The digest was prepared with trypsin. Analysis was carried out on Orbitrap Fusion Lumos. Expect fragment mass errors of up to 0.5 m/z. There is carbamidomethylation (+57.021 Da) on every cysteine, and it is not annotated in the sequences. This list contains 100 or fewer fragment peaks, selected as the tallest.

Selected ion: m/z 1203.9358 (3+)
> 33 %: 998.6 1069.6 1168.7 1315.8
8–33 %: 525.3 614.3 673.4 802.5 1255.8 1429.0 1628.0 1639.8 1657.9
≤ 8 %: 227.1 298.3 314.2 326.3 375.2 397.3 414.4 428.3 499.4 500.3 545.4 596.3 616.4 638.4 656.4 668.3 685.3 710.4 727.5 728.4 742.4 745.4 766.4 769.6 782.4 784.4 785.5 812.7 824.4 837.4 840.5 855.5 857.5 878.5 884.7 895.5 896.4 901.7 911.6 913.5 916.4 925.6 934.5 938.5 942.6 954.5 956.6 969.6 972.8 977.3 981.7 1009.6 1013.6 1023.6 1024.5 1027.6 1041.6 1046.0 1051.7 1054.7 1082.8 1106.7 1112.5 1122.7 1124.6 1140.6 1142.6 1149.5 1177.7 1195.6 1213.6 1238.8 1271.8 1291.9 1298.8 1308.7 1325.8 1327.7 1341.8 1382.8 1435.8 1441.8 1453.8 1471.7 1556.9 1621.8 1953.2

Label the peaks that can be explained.
y5 (545.4); b6-H2O (596.3); b6 (614.3); y6 (616.4); y7-NH3 (656.4); y7 (673.4); b7 (685.3); b8-H2O (782.4); y8 (802.5); b9-H2O (895.5); y9 (901.7); b9 (913.5); y19²⁺ (977.3); y10 (998.6); a11 (1013.6); b11-H2O (1023.6); b11-NH3 (1024.5); b21²⁺ (1027.6); y11-H2O (1051.7); y11 (1069.6); b12-H2O (1124.6); y12 (1168.7); b13-H2O (1195.6); b13 (1213.6); b14-H2O (1308.7); y13 (1315.8); y14 (1429.0); b15 (1441.8); y15 (1556.9); y16 (1628.0); b17-H2O (1639.8); b17 (1657.9); y19 (1953.2)

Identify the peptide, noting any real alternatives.
1. SVPTDNADLGATALDSEPEVAQLFVAPVEGAGLAER: 0.99

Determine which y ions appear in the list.
y5, y6, y7, y8, y9, y10, y11, y12, y13, y14, y15, y16 and y19.

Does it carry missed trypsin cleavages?
Missed sites: 0.

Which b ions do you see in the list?
b6, b7, b9, b13, b15, b17 and b21.